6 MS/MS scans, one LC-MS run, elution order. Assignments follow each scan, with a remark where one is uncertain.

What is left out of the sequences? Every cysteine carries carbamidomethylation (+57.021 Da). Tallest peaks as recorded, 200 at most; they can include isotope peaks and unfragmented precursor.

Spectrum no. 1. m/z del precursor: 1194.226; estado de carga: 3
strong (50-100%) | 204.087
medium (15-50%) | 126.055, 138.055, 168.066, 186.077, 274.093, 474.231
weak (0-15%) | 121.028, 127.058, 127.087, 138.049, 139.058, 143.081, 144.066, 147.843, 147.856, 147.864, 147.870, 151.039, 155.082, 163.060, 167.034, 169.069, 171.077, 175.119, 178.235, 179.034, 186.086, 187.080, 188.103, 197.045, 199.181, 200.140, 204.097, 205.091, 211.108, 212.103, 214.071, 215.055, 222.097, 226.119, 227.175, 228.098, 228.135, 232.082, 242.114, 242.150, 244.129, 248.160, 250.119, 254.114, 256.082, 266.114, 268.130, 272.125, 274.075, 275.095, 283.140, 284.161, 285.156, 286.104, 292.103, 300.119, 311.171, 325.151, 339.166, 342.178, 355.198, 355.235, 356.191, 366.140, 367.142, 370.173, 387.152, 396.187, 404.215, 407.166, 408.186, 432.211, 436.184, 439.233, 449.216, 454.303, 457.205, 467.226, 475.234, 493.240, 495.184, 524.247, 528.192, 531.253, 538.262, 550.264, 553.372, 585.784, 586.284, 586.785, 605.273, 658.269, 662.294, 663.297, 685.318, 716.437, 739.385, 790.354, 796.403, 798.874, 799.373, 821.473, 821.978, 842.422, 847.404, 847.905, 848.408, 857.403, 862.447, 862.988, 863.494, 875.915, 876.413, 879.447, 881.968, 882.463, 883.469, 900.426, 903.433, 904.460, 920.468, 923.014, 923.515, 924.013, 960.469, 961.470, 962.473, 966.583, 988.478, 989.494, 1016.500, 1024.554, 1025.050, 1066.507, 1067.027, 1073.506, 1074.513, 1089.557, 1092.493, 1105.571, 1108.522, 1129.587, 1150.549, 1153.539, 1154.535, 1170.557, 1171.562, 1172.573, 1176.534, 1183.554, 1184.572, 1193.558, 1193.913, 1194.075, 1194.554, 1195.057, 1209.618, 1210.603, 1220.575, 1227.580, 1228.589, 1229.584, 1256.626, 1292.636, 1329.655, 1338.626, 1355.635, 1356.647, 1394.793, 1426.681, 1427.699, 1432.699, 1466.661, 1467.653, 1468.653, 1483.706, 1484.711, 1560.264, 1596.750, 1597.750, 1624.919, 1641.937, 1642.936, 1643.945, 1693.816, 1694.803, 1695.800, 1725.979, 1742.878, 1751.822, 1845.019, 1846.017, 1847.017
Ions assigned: 204.09 [ox HexNAc]; 138.06 [ox HexNAc fragment]; 274.09 [ox NeuAc-H2O]; 186.08 [ox HexNAc-H2O]; 168.07 [ox HexNAc-2H2O]; 923.01 [Y1^2]; 200.14 [internal QV-CO]; 1845.02 [Y1]; 144.07 [ox HexNAc fragment]; 292.10 [ox NeuAc]; 366.14 [ox HexHexNAc]; 923.52 [Y1^2 iso1]; 1641.94 [Y0]; 1846.02 [Y1 iso1]; 205.09 [ox HexNAc iso1]; 1642.94 [Y0 iso1]; 355.24 [b(3)]; 966.58 [b(8)]; 1024.55 [Y2^2]; 821.47 [Y0^2]; 228.14 [internal QV]; 454.30 [b(4)]; 716.44 [b(6)]; 1025.05 [Y2^2 iso1]; 553.37 [b(5)]; 1089.56 [y(9)]; 1105.57 [Y3^2]; 139.06 [ox HexNAc fragment iso1]; 528.19 [ox Hex2HexNAc]; 248.16 [y(2)]; 275.10 [ox NeuAc-H2O iso1]; 242.15 [internal LQ]; 227.18 [b(2)]; 199.18 [a(2)]; 169.07 [ox HexNAc-2H2O iso1]; 1847.02 [Y1 iso2]; 821.98 [Y0^2 iso1]; 1643.95 [Y0 iso2]; 187.08 [ox HexNAc-H2O iso1]; 924.01 [Y1^2 iso2]; 367.14 [ox HexHexNAc iso1]; 342.18 [internal NNI]
Assignment: LLQVVYLHSNNITK with an N-glycan of about 1939 Da, composition not settled (confidence 0.90)
Observed mass: 3579.656 Da

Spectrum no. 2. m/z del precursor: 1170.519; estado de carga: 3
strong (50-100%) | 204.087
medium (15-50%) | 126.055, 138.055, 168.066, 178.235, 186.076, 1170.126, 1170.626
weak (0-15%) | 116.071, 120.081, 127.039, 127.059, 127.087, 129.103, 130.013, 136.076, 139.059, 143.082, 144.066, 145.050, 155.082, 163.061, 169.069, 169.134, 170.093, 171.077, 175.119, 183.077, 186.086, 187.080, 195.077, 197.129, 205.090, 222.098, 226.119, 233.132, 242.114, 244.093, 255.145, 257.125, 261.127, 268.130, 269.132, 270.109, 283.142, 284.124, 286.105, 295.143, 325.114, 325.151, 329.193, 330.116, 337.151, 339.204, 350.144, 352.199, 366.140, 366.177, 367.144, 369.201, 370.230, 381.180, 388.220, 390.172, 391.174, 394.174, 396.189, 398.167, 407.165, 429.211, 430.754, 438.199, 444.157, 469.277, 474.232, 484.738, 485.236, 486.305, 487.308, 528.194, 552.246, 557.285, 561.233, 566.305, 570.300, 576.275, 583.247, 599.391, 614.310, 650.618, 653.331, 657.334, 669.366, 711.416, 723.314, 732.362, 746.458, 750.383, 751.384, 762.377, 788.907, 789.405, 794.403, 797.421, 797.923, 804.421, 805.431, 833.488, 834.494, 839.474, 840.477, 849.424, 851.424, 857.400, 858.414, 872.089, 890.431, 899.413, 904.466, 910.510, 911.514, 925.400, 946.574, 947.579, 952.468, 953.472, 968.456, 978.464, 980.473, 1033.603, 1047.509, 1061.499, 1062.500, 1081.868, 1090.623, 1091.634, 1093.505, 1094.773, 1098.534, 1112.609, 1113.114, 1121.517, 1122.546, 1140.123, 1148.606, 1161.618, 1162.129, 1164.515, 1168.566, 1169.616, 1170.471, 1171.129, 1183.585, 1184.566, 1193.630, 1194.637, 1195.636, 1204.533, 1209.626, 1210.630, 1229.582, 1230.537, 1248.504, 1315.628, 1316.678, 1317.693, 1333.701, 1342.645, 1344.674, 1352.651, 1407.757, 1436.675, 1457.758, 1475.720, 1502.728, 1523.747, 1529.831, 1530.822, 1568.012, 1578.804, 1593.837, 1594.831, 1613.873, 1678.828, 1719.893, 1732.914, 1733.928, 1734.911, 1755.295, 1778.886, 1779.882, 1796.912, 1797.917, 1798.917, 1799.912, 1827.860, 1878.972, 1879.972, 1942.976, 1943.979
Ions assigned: 204.09 [ox HexNAc]; 138.06 [ox HexNAc fragment]; 186.08 [ox HexNAc-H2O]; 168.07 [ox HexNAc-2H2O]; 486.31 [y(4)]; 366.14 [ox HexHexNAc]; 144.07 [ox HexNAc fragment]; 1796.91 [Y1]; 205.09 [ox HexNAc iso1]; 1797.92 [Y1 iso1]; 175.12 [y(1)]; 833.49 [y(7)]; 599.39 [y(5)]; 1593.84 [Y0]; 233.13 [a(2)]; 746.46 [y(6)]; 1798.92 [Y1 iso2]; 1090.62 [y(10)]; 139.06 [ox HexNAc fragment iso1]; 187.08 [ox HexNAc-H2O iso1]; 528.19 [ox Hex2HexNAc]; 120.08 [immonium F]; 1594.83 [Y0 iso1]; 487.31 [y(4) iso1]; 261.13 [b(2)]; 1942.98 [Y1+Fuc]; 946.57 [y(8)]; 834.49 [y(7) iso1]; 797.42 [Y0^2]; 1943.98 [Y1+Fuc iso1]; 367.14 [ox HexHexNAc iso1]; 1333.70 [y(12)]; 947.58 [y(8) iso1]; 390.17 [b(3)]; 1033.60 [y(9)]; 1316.68 [y(12)-NH3]; 561.23 [b(5)]; 197.13 [b(2)-CH4SO]; 244.09 [internal EN]; 1799.91 [Y1 iso3]; 169.07 [ox HexNAc-2H2O iso1]; 1091.63 [y(10) iso1]; 797.92 [Y0^2 iso1]; 1317.69 [y(12)-NH3 iso1]
Assignment: M(+15.99)IENGSLSFLPTLR plus an N-glycan near 1915 Da; its composition is open, taking the precursor as the M+1 isotope peak (confidence 0.90)
Observed mass: 3508.535 Da

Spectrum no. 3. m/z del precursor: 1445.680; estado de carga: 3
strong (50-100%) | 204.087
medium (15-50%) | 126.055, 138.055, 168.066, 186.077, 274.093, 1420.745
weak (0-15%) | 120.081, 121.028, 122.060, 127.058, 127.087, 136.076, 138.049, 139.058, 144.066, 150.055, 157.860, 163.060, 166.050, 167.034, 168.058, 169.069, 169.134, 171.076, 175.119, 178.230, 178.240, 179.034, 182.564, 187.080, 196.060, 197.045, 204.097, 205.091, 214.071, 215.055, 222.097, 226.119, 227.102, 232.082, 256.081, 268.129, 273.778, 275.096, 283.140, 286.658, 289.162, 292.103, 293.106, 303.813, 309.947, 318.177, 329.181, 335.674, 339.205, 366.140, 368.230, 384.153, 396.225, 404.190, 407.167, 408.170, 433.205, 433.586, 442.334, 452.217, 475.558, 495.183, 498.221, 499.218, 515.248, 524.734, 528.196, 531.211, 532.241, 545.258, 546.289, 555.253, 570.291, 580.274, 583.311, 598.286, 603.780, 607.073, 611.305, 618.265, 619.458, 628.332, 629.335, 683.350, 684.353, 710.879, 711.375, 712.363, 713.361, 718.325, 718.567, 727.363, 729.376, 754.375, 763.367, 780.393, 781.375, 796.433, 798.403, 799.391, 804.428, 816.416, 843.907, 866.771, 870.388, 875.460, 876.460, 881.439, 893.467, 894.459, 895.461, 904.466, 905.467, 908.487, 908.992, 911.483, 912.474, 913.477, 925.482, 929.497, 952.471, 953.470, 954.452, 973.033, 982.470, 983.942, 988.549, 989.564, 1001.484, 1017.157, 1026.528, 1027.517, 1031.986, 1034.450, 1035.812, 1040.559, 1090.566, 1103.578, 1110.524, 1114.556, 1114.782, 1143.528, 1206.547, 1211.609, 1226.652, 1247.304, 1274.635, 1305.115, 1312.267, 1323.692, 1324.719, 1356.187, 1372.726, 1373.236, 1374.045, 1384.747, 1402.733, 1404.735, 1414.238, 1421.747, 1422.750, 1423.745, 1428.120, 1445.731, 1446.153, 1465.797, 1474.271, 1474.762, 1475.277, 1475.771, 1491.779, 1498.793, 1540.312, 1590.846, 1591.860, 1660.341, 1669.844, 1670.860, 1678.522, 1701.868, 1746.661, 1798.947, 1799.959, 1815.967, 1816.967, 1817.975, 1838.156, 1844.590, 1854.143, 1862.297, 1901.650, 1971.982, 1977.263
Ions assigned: nothing assigned
Assignment: no peptide assigned
Observed mass: 4334.018 Da

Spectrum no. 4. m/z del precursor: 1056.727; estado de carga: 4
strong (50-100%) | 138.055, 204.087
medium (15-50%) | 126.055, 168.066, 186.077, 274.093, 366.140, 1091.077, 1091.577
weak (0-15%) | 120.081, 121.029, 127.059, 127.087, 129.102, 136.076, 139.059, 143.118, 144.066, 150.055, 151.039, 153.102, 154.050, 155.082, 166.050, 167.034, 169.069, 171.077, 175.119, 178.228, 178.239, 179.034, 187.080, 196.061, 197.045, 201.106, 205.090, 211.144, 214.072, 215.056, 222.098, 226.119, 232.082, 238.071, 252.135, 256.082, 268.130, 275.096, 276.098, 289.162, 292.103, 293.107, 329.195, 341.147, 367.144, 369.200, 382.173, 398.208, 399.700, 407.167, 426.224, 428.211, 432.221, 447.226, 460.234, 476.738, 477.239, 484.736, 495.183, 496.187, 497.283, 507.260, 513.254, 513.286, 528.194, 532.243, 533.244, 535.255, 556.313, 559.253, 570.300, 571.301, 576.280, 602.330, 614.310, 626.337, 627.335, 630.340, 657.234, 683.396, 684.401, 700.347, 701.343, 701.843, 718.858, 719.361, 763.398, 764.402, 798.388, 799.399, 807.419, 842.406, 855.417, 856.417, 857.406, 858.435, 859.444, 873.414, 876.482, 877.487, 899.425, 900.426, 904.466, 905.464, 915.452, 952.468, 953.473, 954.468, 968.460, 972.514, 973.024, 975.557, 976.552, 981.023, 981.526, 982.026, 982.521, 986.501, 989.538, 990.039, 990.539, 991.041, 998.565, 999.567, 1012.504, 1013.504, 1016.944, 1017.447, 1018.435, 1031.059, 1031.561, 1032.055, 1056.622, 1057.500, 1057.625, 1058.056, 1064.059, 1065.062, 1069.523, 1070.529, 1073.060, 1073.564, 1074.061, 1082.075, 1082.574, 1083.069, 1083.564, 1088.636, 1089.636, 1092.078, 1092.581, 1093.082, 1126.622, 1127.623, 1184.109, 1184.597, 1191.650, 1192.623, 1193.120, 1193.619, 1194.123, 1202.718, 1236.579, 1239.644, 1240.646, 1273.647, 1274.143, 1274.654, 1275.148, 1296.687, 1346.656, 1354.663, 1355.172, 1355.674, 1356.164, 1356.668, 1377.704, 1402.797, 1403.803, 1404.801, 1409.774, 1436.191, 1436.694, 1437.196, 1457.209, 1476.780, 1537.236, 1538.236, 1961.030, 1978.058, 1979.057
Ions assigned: 204.09 [ox HexNAc]; 138.06 [ox HexNAc fragment]; 274.09 [ox NeuAc-H2O]; 168.07 [ox HexNAc-2H2O]; 1091.58 [Y1^2 iso1]; 366.14 [ox HexHexNAc]; 186.08 [ox HexNAc-H2O]; 1091.08 [Y1^2]; 1092.08 [Y1^2 iso2]; 292.10 [ox NeuAc]; 205.09 [ox HexNAc iso1]; 1092.58 [Y1^2 iso3]; 876.48 [y(7)]; 763.40 [y(6)]; 990.04 [Y0^2 iso1]; 1193.12 [Y2^2 iso1]; 144.07 [ox HexNAc fragment]; 275.10 [ox NeuAc-H2O iso1]; 1355.17 [Y4^2 iso1]; 120.08 [immonium F]; 989.54 [Y0^2]; 877.49 [y(7) iso1]; 175.12 [y(1)]; 1274.14 [Y3^2 iso1]; 1355.67 [Y4^2 iso2]; 139.06 [ox HexNAc fragment iso1]; 1193.62 [Y2^2 iso2]; 975.56 [y(8)]; 1192.62 [Y2^2]; 1402.80 [y(12)]; 513.25 [y(4)]; 626.34 [y(5)]; 367.14 [ox HexHexNAc iso1]; 1274.65 [Y3^2 iso2]; 1273.65 [Y3^2]; 1403.80 [y(12) iso1]; 990.54 [Y0^2 iso2]; 289.16 [y(2)]; 1088.64 [y(9)]; 764.40 [y(6) iso1]; 169.07 [ox HexNAc-2H2O iso1]; 1354.66 [Y4^2]; 1194.12 [Y2^2 iso3]; 187.08 [ox HexNAc-H2O iso1]; 1275.15 [Y3^2 iso3]; 976.55 [y(8) iso1]; 576.28 [b(5)]; 528.19 [ox Hex2HexNAc]; 293.11 [ox NeuAc iso1]; 426.22 [y(3)]; 1404.80 [y(12) iso2]; 627.34 [y(5) iso1]; 1089.64 [y(9) iso1]; 991.04 [Y0^2 iso3]; 1978.06 [Y0]; 1979.06 [Y0 iso1]; 276.10 [ox NeuAc-H2O iso2]
Assignment: NSFN(+2245.80)ISNLLVLHLSHNR (confidence 0.90)
Formula: C173H279N35O86 | Calculated mass: 4222.8534 Da | Observed mass: 4222.879 Da

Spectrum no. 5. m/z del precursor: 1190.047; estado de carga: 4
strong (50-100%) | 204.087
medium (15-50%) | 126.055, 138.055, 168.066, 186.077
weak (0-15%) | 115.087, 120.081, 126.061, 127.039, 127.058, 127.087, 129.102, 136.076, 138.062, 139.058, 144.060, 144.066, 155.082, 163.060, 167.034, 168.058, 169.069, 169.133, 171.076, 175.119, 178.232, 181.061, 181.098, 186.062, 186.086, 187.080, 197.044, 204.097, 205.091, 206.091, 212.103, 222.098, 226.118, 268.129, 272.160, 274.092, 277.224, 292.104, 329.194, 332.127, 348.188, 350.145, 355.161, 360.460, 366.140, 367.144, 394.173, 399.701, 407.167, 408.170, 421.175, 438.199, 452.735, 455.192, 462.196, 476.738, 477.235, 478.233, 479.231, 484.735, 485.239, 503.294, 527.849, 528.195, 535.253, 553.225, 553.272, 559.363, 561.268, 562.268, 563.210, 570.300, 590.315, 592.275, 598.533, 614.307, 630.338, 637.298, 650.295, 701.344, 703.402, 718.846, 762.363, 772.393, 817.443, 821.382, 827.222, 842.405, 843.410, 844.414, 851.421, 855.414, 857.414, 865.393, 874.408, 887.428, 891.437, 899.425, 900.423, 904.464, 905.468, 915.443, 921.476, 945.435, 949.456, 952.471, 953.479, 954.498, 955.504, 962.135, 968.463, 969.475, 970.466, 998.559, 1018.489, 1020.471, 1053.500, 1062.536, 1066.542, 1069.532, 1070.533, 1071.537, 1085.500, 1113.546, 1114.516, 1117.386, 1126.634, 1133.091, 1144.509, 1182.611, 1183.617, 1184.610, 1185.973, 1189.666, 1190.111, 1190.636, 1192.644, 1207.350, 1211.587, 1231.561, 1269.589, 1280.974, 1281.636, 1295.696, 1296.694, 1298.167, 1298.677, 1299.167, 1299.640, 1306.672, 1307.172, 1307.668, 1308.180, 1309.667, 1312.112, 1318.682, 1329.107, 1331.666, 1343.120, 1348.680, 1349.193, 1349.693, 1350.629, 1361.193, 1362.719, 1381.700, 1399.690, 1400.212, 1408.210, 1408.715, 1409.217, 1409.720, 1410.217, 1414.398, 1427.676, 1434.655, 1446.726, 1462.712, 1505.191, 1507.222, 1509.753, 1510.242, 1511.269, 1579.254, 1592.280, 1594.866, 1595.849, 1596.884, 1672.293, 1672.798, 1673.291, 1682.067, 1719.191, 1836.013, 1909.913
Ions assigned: 204.09 [ox HexNAc]; 138.06 [ox HexNAc fragment]; 186.08 [ox HexNAc-H2O]; 168.07 [ox HexNAc-2H2O]; 144.07 [ox HexNAc fragment]; 1409.22 [Y1^2 iso2]; 366.14 [ox HexHexNAc]; 205.09 [ox HexNAc iso1]; 1408.72 [Y1^2 iso1]; 1408.21 [Y1^2]; 1069.53 [y(9)]; 1409.72 [Y1^2 iso3]; 954.50 [y(8)]; 1307.17 [Y0^2 iso1]; 1307.67 [Y0^2 iso2]; 1306.67 [Y0^2]; 477.24 [y(4)]; 528.20 [ox Hex2HexNAc]; 1182.61 [y(10)]; 187.08 [ox HexNAc-H2O iso1]; 120.08 [immonium F]; 139.06 [ox HexNAc fragment iso1]; 1183.62 [y(10) iso1]; 1070.53 [y(9) iso1]; 1308.18 [Y0^2 iso3]; 561.27 [b(5)]; 817.44 [y(7)]; 1295.70 [y(11)]; 367.14 [ox HexHexNAc iso1]; 1296.69 [y(11) iso1]; 590.32 [y(5)]; 348.19 [y(3)]; 1594.87 [y(13)]; 169.07 [ox HexNAc-2H2O iso1]; 1071.54 [y(9) iso2]; 955.50 [y(8) iso1]; 129.10 [y(1)-H2O]; 1184.61 [y(10) iso2]; 562.27 [b(5) iso1]
Assignment: AFENVTDLQWLILDHNLLENSK plus an N-glycan near 2143 Da; its composition is open, taking the precursor as the M+2 isotope peak (confidence 0.90)
Observed mass: 4756.159 Da

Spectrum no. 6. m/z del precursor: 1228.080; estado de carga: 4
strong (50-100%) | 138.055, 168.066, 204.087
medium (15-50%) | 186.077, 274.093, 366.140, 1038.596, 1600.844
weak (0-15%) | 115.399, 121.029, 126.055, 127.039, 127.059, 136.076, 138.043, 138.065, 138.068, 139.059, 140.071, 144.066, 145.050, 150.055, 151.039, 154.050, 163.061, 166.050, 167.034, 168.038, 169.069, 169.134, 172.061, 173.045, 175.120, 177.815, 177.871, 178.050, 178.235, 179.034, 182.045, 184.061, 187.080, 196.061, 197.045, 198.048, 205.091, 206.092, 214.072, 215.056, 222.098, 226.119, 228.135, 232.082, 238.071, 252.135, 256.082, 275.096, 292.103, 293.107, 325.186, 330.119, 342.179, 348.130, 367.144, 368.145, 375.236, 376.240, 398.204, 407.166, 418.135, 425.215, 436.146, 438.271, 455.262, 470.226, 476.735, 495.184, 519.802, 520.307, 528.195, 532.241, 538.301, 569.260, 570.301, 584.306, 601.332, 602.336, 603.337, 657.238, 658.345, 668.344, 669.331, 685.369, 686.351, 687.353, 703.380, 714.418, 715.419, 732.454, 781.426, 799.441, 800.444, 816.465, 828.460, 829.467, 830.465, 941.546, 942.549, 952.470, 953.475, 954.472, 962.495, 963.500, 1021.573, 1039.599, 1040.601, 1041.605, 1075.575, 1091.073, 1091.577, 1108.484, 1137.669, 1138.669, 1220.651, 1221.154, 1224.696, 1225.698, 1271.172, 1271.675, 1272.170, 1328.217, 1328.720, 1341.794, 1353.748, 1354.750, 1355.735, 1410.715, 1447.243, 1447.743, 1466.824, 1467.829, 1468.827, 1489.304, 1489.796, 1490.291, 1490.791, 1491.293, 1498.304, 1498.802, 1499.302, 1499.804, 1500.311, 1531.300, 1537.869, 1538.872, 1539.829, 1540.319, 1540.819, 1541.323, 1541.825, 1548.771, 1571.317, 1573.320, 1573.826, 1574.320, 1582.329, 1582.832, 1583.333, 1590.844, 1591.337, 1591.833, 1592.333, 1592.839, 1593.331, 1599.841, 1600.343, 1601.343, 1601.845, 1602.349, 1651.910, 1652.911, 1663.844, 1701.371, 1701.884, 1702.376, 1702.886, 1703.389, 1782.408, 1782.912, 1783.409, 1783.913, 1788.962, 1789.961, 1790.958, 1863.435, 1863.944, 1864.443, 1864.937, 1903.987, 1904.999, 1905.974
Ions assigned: 138.06 [ox HexNAc fragment]; 204.09 [ox HexNAc]; 168.07 [ox HexNAc-2H2O]; 366.14 [ox HexHexNAc]; 274.09 [ox NeuAc-H2O]; 1038.60 [y(9)]; 186.08 [ox HexNAc-H2O]; 1600.84 [Y1^2 iso2]; 1600.34 [Y1^2 iso1]; 1039.60 [y(9) iso1]; 1599.84 [Y1^2]; 1601.34 [Y1^2 iso3]; 292.10 [ox NeuAc]; 601.33 [y(5)]; 144.07 [ox HexNAc fragment]; 139.06 [ox HexNAc fragment iso1]; 367.14 [ox HexHexNAc iso1]; 205.09 [ox HexNAc iso1]; 1498.80 [Y0^2 iso1]; 169.07 [ox HexNAc-2H2O iso1]; 1499.30 [Y0^2 iso2]; 1040.60 [y(9) iso2]; 1224.70 [y(11)]; 1498.30 [Y0^2]; 275.10 [ox NeuAc-H2O iso1]; 602.34 [y(5) iso1]; 714.42 [y(6)]; 1353.75 [y(12)]; 1137.67 [y(10)]; 828.46 [y(7)]; 1225.70 [y(11) iso1]; 175.12 [y(1)]; 187.08 [ox HexNAc-H2O iso1]; 1499.80 [Y0^2 iso3]; 375.24 [y(3)]; 1788.96 [y(16)]; 455.26 [b(4)]; 528.20 [ox Hex2HexNAc]; 1789.96 [y(16) iso1]; 1537.87 [y(14)]; 1905.00 [y(17) iso1]; 1903.99 [y(17)]; 657.24 [ox HexHexNAcNeuAc]; 686.35 [b(6)-NH3]; 1652.91 [y(15) iso1]; 1651.91 [y(15)]; 1466.82 [y(13)]; 1538.87 [y(14) iso1]; 136.08 [immonium Y]; 1354.75 [y(12) iso1]; 962.50 [b(8)-NH3]; 228.14 [internal NL]; 1467.83 [y(13) iso1]; 368.15 [ox HexHexNAc iso2]; 829.47 [y(7) iso1]; 715.42 [y(6) iso1]; 325.19 [internal PLN]; 293.11 [ox NeuAc iso1]; 342.18 [internal NNL]; 1041.61 [y(9) iso3]; 1790.96 [y(16) iso2]; 1138.67 [y(10) iso1]; 206.09 [ox HexNAc iso2]; 687.35 [b(6)-NH3 iso1]; 438.27 [internal PLNL]; 603.34 [y(5) iso2]; 963.50 [b(8)-NH3 iso1]; 1468.83 [y(13) iso2]; 376.24 [y(3) iso1]; 830.47 [y(7) iso2]
Assignment: LNN(+1913.68)LTFLYLDHNALESVPLNLPESLR (confidence 0.90)
Formula: C209H334N40O94 | Calculated mass: 4908.2585 Da | Observed mass: 4908.291 Da

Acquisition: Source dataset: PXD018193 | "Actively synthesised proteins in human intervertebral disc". organism=Homo sapiens. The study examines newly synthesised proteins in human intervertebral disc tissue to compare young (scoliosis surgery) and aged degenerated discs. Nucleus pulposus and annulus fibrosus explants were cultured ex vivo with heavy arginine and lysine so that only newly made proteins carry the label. Sample conditions: material: annulus fibrosus; clinical group: adolescent idiopathic scoliosis (young, non-degenerated); treatment: ex vivo explant culture with heavy arginine and lysine in hypoxia (1% oxygen); time: 7 days; medium: arginine- and lysine-free alpha-MEM with 10% dialysed FBS, Arg6 and Lys4. The proteins underwent trypsin digestion. Data were collected with HCD fragmentation on Orbitrap Fusion Lumos.